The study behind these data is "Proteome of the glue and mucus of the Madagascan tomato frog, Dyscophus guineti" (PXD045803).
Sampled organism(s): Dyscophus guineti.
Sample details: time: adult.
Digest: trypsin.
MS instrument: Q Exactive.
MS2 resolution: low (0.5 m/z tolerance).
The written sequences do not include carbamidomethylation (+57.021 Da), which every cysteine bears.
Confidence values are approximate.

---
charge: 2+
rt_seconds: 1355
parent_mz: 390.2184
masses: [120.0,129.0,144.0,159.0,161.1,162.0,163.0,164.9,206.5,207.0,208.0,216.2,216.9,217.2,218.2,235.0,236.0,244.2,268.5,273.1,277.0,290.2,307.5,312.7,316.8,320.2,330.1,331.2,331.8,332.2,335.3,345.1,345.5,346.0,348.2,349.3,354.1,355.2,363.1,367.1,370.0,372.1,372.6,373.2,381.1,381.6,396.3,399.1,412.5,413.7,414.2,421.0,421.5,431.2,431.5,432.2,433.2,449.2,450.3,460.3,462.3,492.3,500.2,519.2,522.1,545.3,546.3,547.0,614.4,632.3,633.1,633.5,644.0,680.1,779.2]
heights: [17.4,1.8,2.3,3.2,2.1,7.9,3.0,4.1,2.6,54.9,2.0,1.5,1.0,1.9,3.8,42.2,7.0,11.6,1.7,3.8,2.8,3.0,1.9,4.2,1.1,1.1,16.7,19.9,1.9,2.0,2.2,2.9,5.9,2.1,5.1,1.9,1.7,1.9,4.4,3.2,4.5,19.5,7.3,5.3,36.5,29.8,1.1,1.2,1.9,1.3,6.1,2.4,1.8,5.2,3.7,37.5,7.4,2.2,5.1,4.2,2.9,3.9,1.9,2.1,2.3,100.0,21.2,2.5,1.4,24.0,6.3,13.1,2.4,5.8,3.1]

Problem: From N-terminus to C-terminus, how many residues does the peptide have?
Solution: A total of 7 residues.

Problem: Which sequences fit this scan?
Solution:
1. FSITSPK: 0.99

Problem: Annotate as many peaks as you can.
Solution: y5 545.3 | a2 207.0 | b2 235.0 | y4 432.2 | prec-H2O++ 381.1 | y6 632.3 | y5 iso1 546.3 | y3 331.2 | b3-H2O 330.1 | y2 244.2 | y4 iso1 433.2 | y6 iso1 633.1 | y4-H2O 414.2 | b4-H2O 431.2 | b3 348.2 | y5++ 273.1 | b4 449.2

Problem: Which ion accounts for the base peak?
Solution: At m/z 545.3: y5, corresponding to the last 5 residues (ITSPK), charge 1+.

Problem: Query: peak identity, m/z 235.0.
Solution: You are looking at b2 at m/z 235.0, which corresponds to the first 2 residues (FS), charge 1+.

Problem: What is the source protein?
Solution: PRIT domain-containing protein (A0AAU7BBB6), residues 979 to 985.